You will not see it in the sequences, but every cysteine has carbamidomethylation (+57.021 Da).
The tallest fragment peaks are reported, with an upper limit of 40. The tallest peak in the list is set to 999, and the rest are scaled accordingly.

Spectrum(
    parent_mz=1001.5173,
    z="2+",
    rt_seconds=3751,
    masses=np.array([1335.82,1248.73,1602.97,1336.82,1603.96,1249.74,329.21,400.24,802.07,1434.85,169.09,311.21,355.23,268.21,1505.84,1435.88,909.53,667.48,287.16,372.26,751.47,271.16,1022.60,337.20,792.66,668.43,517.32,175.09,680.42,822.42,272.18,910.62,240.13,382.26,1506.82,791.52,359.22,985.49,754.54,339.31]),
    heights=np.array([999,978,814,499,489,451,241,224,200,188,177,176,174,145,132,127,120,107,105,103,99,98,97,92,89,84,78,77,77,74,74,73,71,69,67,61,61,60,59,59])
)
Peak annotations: 175.09 is y(1), 311.21 is b(3)-H2O, 329.21 is b(3), 359.22 is y(3), 372.26 is a(4), 382.26 is b(4)-H2O, 400.24 is b(4), 517.32 is y(5), 667.48 is b(7), 680.42 is y(6), 751.47 is y(7), 754.54 is b(8), 802.07 is y(16)^2, 822.42 is y(8), 909.53 is y(9), 910.62 is y(9) iso1, 1022.60 is y(10), 1248.73 is y(12), 1249.74 is y(12) iso1, 1335.82 is y(13), 1336.82 is y(13) iso1, 1434.85 is y(14), 1435.88 is y(14) iso1, 1505.84 is y(15), 1506.82 is y(15) iso1, 1602.97 is y(16), 1603.96 is y(16) iso1
Sequence: LTNAPAVSPELSAAYSASPR, very high
Modified residues: none; Chemical formula: C87H140N24O30; Error: +1.7 ppm; Cleavages seen: 14 of 19; Order not shown by the fragments: L1-N3, P9-E10, S16-A17, S18-P19

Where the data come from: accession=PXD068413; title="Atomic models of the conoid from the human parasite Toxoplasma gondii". Taxonomy: Toxoplasma gondii. The proteins underwent trypsin digestion. MS instrument: Orbitrap Eclipse. Expect fragment mass errors of up to 0.5 m/z.